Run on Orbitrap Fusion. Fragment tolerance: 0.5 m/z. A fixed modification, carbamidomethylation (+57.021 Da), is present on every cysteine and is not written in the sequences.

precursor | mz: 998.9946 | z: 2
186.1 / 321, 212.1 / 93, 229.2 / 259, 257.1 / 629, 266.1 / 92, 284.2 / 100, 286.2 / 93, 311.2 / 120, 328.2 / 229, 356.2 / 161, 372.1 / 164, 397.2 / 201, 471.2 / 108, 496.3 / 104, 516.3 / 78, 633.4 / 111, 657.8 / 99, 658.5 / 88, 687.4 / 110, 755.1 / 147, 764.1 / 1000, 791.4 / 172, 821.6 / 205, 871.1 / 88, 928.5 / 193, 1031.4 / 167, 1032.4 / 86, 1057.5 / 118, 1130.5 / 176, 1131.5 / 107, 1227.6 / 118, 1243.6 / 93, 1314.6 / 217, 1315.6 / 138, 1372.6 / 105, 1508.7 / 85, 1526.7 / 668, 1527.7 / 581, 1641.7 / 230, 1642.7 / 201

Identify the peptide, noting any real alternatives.
GGAAVDPDSGLEHSAHVLEK(+8) (0.99)

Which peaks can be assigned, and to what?
186.1 b3
229.2 a4
257.1 b4
266.1 y2-H2O
284.2 y2
328.2 a5
356.2 b5
397.2 y3
471.2 b6
496.3 y4
633.4 y5
657.8 y12^2+
687.4 y6-NH3
755.1 y14-H2O^2+
764.1 y14^2+
791.4 y7
821.6 y15^2+
871.1 y16^2+
928.5 y8
1057.5 y9
1227.6 y11
1314.6 y12
1315.6 y12 isotope
1508.7 y14-H2O
1526.7 y14
1527.7 y14 isotope
1641.7 y15
1642.7 y15 isotope

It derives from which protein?
Poly [ADP-ribose] polymerase 1 (PARP1, P09874), residues 529 to 548.

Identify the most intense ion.
Peak m/z 764.1 -> y14^2+: the last 14 residues (PDSGLEHSAHVLEK), charge 2+.